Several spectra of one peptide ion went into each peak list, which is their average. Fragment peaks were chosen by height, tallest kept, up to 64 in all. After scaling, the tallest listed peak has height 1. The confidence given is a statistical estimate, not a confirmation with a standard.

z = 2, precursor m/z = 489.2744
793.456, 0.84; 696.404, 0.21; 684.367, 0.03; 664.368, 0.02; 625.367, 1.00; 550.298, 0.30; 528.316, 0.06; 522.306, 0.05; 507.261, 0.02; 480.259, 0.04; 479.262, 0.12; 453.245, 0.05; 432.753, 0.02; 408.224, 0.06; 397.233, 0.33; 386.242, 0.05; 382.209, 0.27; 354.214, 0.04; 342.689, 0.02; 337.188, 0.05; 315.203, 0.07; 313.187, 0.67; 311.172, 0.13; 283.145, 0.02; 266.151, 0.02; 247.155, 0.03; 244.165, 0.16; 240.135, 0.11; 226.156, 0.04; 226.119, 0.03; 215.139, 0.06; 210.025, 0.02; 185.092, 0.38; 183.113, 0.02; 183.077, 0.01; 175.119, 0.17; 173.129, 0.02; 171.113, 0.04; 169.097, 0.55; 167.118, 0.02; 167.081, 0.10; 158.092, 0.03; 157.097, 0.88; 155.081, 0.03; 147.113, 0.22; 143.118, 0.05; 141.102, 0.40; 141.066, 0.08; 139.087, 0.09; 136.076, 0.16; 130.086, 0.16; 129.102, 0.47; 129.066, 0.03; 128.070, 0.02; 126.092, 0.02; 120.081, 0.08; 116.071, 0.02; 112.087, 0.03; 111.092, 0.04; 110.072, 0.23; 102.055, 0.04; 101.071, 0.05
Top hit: (ac)-AAPAPAAAAPK (0.99)
Modifications: acetylation on the N-terminus
Formula: C44H72N12O13
Theoretical neutral mass: 976.5342 Da
Matched intensity: 79%
Protein: PTS system mannose-specific EIIAB component (manX, P69797)
Location: 137-147
Species: Escherichia coli
Residues whose order the peaks leave open: none
Assigned peaks:
793.456, 0.84 <y9>; 696.404, 0.21 <y8>; 684.367, 0.03 <?>; 664.368, 0.02 <?>; 625.367, 1.00 <y7>; 550.298, 0.30 <?>; 528.316, 0.06 <y6>; 522.306, 0.05 <?>; 507.261, 0.02 <?>; 480.259, 0.04 <internal-PAPAAA M+1>; 479.262, 0.12 <internal-PAPAAA>; 453.245, 0.05 <?>; 432.753, 0.02 <y10^2+>; 408.224, 0.06 <internal-PAPAA>; 397.233, 0.33 <y9^2+>; 386.242, 0.05 <y4>; 382.209, 0.27 <internal-PAAAA>; 354.214, 0.04 <?>; 342.689, 0.02 <?>; 337.188, 0.05 <internal-APAP>; 315.203, 0.07 <y3>; 313.187, 0.67 <y7^2+>; 311.172, 0.13 <internal-APAA>; 283.145, 0.02 <?>; 266.151, 0.02 <internal-PAP>; 247.155, 0.03 <?>; 244.165, 0.16 <y2>; 240.135, 0.11 <internal-APA>; 226.156, 0.04 <y2-H2O>; 226.119, 0.03 <?>; 215.139, 0.06 <?>; 210.025, 0.02 <?>; 185.092, 0.38 <b2>; 183.113, 0.02 <?>; 183.077, 0.01 <?>; 175.119, 0.17 <?>; 173.129, 0.02 <?>; 171.113, 0.04 <?>; 169.097, 0.55 <internal-AP>; 167.118, 0.02 <?>; 167.081, 0.10 <b2-H2O>; 158.092, 0.03 <?>; 157.097, 0.88 <a2>; 155.081, 0.03 <?>; 147.113, 0.22 <y1>; 143.118, 0.05 <?>; 141.102, 0.40 <internal-AP-CO>; 141.066, 0.08 <?>; 139.087, 0.09 <?>; 136.076, 0.16 <?>; 130.086, 0.16 <y1-NH3>; 129.102, 0.47 <y1-H2O>; 129.066, 0.03 <?>; 128.070, 0.02 <?>; 126.092, 0.02 <?>; 120.081, 0.08 <?>; 116.071, 0.02 <?>; 112.087, 0.03 <?>; 111.092, 0.04 <?>; 110.072, 0.23 <?>; 102.055, 0.04 <?>; 101.071, 0.05 <?>

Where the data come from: The sample was sourced from Escherichia coli. Peptide fragmentation: HCD.